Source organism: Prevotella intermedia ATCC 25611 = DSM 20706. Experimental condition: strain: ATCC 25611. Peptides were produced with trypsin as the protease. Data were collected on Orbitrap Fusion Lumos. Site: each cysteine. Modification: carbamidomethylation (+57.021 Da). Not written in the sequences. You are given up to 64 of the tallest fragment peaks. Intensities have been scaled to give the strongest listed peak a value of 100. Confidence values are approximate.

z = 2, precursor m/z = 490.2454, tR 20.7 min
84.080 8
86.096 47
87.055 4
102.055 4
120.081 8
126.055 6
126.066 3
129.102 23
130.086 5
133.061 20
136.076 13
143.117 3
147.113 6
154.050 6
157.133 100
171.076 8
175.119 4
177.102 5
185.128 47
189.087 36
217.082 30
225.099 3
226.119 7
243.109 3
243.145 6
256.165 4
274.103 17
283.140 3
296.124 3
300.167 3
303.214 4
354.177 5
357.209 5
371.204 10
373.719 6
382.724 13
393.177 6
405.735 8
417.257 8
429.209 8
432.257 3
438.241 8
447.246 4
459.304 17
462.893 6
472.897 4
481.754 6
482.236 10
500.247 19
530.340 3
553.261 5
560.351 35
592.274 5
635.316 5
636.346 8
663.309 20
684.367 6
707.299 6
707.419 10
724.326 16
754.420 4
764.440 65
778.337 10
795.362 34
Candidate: ALAGNKEYN (probable, 95%)
PTMs: none | Elemental formula: C42H66N12O15 | Share of listed intensity explained: 43% | Bonds covered: 5 of 8 | Order not fixed by the main ion series: A1-L2, G4-N5, K6-E7
What each peak is: 157.133: a2, 185.128: b2, 86.096: L/I immonium, 795.362: y7, 133.061: y1, 724.326: y6, 136.076: Y immonium, 778.337: y7-NH3, 371.204: internal AGNK, 84.080: K-NH3 immonium, 429.209: internal GNKE, 707.299: y6-NH3, 684.367: b7, 553.261: y4, 102.055: E immonium, 87.055: N immonium, 256.165: b3, 296.124: y2, 300.167: internal GNK, 243.109: internal AGN